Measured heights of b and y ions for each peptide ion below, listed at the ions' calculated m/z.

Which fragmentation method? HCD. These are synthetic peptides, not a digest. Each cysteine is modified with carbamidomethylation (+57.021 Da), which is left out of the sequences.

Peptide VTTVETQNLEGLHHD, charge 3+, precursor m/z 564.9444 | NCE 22
mass=134.045 I=6 id=y1
mass=201.123 I=34 id=b2
mass=408.163 I=3 id=y3
mass=410.701 I=2 id=y7 2+
mass=578.268 I=6 id=y5
mass=582.276 I=11 id=y10 2+
mass=646.797 I=30 id=y11 2+
mass=696.331 I=21 id=y12 2+
mass=707.311 I=8 id=y6
mass=746.855 I=100 id=y13 2+
mass=759.388 I=5 id=b7
mass=797.379 I=26 id=y14 2+
mass=873.431 I=3 id=b8
mass=934.438 I=2 id=y8

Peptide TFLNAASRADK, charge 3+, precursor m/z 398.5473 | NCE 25
mass=147.113 I=6 id=y1
mass=249.123 I=24 id=b2
mass=262.140 I=1 id=y2
mass=288.659 I=1 id=y5 2+
mass=324.177 I=3 id=y6 2+
mass=333.177 I=1 id=y3
mass=359.696 I=12 id=y7 2+
mass=362.207 I=1 id=b3
mass=416.717 I=46 id=y8 2+
mass=473.259 I=100 id=y9 2+
mass=476.250 I=1 id=b4
mass=489.278 I=1 id=y4
mass=524.265 I=1 id=b10 2+
mass=546.793 I=18 id=y10 2+
mass=547.287 I=9 id=b5
mass=576.310 I=7 id=y5
mass=647.347 I=12 id=y6
mass=718.384 I=15 id=y7
mass=832.427 I=9 id=y8
mass=945.511 I=1 id=y9

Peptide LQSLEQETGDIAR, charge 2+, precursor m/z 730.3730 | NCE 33
mass=175.119 I=12 id=y1
mass=242.150 I=56 id=b2
mass=246.156 I=10 id=y2
mass=329.182 I=29 id=b3
mass=359.240 I=29 id=y3
mass=442.266 I=2 id=b4
mass=445.222 I=1 id=y8 2+
mass=474.267 I=4 id=y4
mass=509.744 I=1 id=y9 2+
mass=531.289 I=16 id=y5
mass=571.309 I=2 id=b5
mass=632.336 I=33 id=y6
mass=673.831 I=1 id=y12 2+
mass=699.367 I=1 id=b6
mass=761.379 I=31 id=y7
mass=828.410 I=1 id=b7
mass=889.437 I=44 id=y8
mass=1018.480 I=50 id=y9
mass=1131.564 I=23 id=y10
mass=1218.596 I=100 id=y11
mass=1346.655 I=1 id=y12

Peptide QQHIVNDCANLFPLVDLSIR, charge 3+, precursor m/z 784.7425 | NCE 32
mass=175.119 I=4 id=y1
mass=257.124 I=1 id=b2
mass=375.235 I=2 id=y3
mass=394.183 I=2 id=b3
mass=418.206 I=2 id=b7 2+
mass=456.779 I=17 id=y8 2+
mass=488.319 I=10 id=y4
mass=498.222 I=4 id=b8 2+
mass=507.267 I=3 id=b4
mass=530.313 I=5 id=y9 2+
mass=533.740 I=4 id=b9 2+
mass=590.762 I=15 id=b10 2+
mass=603.346 I=8 id=y5
mass=606.336 I=3 id=b5
mass=647.304 I=7 id=b11 2+
mass=702.414 I=12 id=y6
mass=720.379 I=2 id=b6
mass=815.499 I=6 id=y7
mass=835.406 I=3 id=b7
mass=873.946 I=1 id=y15 2+
mass=912.551 I=100 id=y8
mass=995.436 I=1 id=b8
mass=1059.620 I=20 id=y9
mass=1066.474 I=4 id=b9
mass=1172.704 I=3 id=y10
mass=1180.516 I=3 id=b10
mass=1286.747 I=2 id=y11
mass=1293.600 I=2 id=b11
mass=1440.669 I=2 id=b12

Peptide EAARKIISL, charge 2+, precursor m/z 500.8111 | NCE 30
mass=132.102 I=18 id=y1
mass=201.087 I=7 id=b2
mass=219.134 I=100 id=y2
mass=272.124 I=1 id=b3
mass=332.218 I=9 id=y3
mass=335.206 I=12 id=b6 2+
mass=391.748 I=22 id=b7 2+
mass=400.771 I=4 id=y7 2+
mass=428.225 I=4 id=b4
mass=435.264 I=34 id=b8 2+
mass=436.290 I=18 id=y8 2+
mass=556.320 I=18 id=b5
mass=573.397 I=2 id=y5
mass=669.404 I=48 id=b6
mass=729.498 I=2 id=y6
mass=782.488 I=67 id=b7
mass=800.535 I=10 id=y7
mass=869.520 I=6 id=b8
mass=871.572 I=3 id=y8

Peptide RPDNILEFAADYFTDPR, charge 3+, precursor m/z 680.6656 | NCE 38
mass=175.119 I=12 id=y1
mass=254.161 I=4 id=b2
mass=272.172 I=100 id=y2
mass=298.661 I=1 id=b5 2+
mass=355.203 I=2 id=b6 2+
mass=369.188 I=5 id=b3
mass=387.199 I=1 id=y3
mass=419.725 I=4 id=b7 2+
mass=483.231 I=9 id=b4
mass=488.246 I=2 id=y4
mass=493.259 I=2 id=b8 2+
mass=528.777 I=1 id=b9 2+
mass=596.315 I=17 id=b5
mass=635.315 I=6 id=y5
mass=709.399 I=11 id=b6
mass=798.378 I=6 id=y6
mass=838.442 I=36 id=b7
mass=913.405 I=6 id=y7
mass=984.442 I=5 id=y8
mass=985.510 I=9 id=b8
mass=1055.479 I=2 id=y9
mass=1056.547 I=4 id=b9
mass=1127.584 I=1 id=b10
mass=1202.548 I=1 id=y10
mass=1242.611 I=9 id=b11